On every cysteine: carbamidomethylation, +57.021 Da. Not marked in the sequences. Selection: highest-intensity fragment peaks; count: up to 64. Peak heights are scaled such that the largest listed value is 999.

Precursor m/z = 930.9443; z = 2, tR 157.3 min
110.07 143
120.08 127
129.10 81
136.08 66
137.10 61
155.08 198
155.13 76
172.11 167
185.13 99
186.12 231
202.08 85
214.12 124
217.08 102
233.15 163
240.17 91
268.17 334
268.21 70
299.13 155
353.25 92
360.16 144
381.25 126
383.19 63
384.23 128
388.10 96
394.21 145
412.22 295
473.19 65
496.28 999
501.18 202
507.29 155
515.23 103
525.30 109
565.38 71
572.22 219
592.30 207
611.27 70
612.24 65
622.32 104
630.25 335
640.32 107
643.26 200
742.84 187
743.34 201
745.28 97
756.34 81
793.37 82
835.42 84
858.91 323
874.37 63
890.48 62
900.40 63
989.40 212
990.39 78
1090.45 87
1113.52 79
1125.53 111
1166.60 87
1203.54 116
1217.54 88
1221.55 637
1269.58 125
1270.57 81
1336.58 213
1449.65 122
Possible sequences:
#1 GSPGLLDPCEKDPFDTL (prob. 99%)
Modifications: only the fixed ones; Chemical formula: C81H125N19O29S; Precursor mass error: +6.9 ppm; Intensity explained: 56%; Backbone bonds with an ion: 8 of 16; Protein: Zinc finger RNA-binding protein (ZFR, Q96KR1); Location: 983-999; Taxon: Homo sapiens; Stretches of unproven order: G1-S2, P3-G4, P8-E10, K11-D12, P13-D15, T16-L17
Explained peaks:
imm(F)	120.08
a3	214.12
y2	233.15
int(PGL)	268.17
b4	299.13
int(DPF)	360.16
int(PGLL)	381.25
a5	384.23
b5-H2O	394.21
b5	412.22
int(PGLLD)	496.28
b6-H2O	507.29
int(PCEK)	515.23
b6	525.30
y5	592.30
y10++	611.27
b7-H2O	622.32
int(PCEKD)	630.25
y7	835.42
y15++	858.91
y10-H2O	1203.54
y10	1221.55
b12	1269.58
y11	1336.58
y12	1449.65

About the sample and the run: Sample origin: Homo sapiens. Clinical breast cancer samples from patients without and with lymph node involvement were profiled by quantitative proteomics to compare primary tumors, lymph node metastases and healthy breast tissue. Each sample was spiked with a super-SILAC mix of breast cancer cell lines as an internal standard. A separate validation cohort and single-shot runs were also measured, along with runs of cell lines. Fragmentation technique: HCD.